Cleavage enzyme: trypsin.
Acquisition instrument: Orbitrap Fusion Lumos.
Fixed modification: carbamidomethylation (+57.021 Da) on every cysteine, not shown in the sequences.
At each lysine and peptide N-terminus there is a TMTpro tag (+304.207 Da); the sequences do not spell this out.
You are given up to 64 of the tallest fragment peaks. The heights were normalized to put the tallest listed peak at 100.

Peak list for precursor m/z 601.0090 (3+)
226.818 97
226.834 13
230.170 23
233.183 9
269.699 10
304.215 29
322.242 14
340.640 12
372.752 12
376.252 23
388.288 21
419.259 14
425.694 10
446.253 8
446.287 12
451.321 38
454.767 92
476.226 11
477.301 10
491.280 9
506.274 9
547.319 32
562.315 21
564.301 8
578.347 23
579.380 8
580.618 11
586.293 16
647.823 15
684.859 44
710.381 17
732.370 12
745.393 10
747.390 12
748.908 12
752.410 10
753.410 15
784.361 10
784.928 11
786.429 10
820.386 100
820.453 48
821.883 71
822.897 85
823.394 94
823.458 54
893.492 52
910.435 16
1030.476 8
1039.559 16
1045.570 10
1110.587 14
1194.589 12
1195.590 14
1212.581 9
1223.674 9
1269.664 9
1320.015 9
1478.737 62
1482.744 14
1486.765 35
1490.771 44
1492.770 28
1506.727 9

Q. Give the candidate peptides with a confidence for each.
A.
  ATTISDWDRK - 99%

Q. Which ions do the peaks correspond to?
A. y1+ at 451.321, y2++ at 304.215, y4++ at 454.767, y6+ at 1110.587, y7+ at 1223.674, b1+ at 376.252, b2+ at 477.301, b3+ at 578.347, b6+ at 893.492, b8+ at 1194.589, y4-NH3++ at 446.253, b8+ isotope at 1195.590

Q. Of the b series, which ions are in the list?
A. b1, b2, b3, b6 and b8.

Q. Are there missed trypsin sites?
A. 1 (after R9).

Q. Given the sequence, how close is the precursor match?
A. The error is +1.4 ppm relative to the theoretical m/z of 601.0082.

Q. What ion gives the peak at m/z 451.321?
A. Assignment for m/z 451.321: y1+, i.e. the last residue (K), charge 1+.